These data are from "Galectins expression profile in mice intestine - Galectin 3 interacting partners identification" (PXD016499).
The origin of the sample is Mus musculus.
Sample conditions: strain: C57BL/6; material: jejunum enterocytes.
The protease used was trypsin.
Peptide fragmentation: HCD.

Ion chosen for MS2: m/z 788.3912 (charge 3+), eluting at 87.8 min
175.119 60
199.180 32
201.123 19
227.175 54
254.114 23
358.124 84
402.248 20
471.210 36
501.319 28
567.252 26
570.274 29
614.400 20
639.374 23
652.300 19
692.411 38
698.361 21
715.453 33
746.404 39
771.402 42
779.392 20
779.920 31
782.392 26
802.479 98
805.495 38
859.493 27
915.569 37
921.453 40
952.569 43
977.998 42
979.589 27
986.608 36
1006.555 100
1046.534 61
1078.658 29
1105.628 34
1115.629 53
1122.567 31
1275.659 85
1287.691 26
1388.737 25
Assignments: 1275.659 -> y9, 1046.534 -> y16^2+, 175.119 -> y1, 1115.629 -> y8, 952.569 -> y7, 977.998 -> y15^2+, 921.453 -> y14^2+, 805.495 -> y6, 692.411 -> y5, 782.392 -> p-18^3+, 1388.737 -> y10, 254.114 -> b2-18
First choice: (ac)-TQHLSNDHIC(cam)YFLYQILR, 70%; alternatively another sequence or form, 30%
Measured neutral mass: 2362.152 Da